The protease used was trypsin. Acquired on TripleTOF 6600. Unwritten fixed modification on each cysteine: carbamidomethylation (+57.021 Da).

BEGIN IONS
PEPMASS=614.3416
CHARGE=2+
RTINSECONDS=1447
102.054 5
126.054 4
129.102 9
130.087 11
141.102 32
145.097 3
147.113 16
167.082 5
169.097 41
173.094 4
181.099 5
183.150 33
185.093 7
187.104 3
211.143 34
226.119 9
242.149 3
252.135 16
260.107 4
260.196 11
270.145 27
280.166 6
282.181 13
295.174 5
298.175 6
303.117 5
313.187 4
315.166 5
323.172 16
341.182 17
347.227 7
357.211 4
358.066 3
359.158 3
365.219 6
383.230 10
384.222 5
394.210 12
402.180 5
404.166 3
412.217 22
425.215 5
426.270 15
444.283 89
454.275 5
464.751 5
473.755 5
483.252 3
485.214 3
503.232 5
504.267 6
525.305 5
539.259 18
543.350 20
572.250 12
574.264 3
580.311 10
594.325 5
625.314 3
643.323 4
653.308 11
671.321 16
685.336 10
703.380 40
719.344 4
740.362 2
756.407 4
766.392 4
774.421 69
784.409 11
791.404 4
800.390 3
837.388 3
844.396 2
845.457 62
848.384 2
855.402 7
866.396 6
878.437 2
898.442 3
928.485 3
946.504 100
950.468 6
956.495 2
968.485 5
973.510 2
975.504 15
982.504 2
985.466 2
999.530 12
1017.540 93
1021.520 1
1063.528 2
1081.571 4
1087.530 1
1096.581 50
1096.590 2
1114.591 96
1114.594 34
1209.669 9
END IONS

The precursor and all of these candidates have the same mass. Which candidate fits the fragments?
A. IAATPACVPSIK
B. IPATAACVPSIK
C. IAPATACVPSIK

B, peptide IPATAACVPSIK. Matched fragment ions of the b and y series: 15 for A, 20 for B and 17 for C.

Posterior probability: 0.99
Annotated peaks: 129.102 is y1-H2O+, 130.087 is y1-NH3+, 141.102 is internal PA-CO, 145.097 is internal AT-CO, 147.113 is y1+, 167.082 is internal PS-H2O, 169.097 is internal PA, 173.094 is internal AT, 183.150 is a2+, 185.093 is internal PS, 211.143 is b2+, 252.135 is internal PAT-H2O, 260.107 is internal CV, 260.196 is y2+, 270.145 is internal PAT, 280.166 is internal PSI-H2O, 282.181 is b3+, 298.175 is internal PSI, 315.166 is internal ATAA, 341.182 is internal PATA, 347.227 is y3+, 365.219 is b4-H2O+, 383.230 is b4+, 402.180 is internal AACV, 412.217 is internal PATAA, 426.270 is y4-H2O+, 444.283 is y4+, 464.751 is y9-H2O++, 473.755 is y9++, 525.305 is b6+, 543.350 is y5+, 572.250 is internal PATAAC, 685.336 is b7+, 703.380 is y6+, 756.407 is y7-H2O+, 766.392 is b8-H2O+, 774.421 is y7+, 784.409 is b8+, 845.457 is y8+, 928.485 is y9-H2O+, 946.504 is y9+, 950.468 is b10-H2O+, 968.485 is b10+, 999.530 is y10-H2O+, 1017.540 is y10+, 1081.571 is b11+, 1096.581 is y11-H2O+, 1114.594 is y11+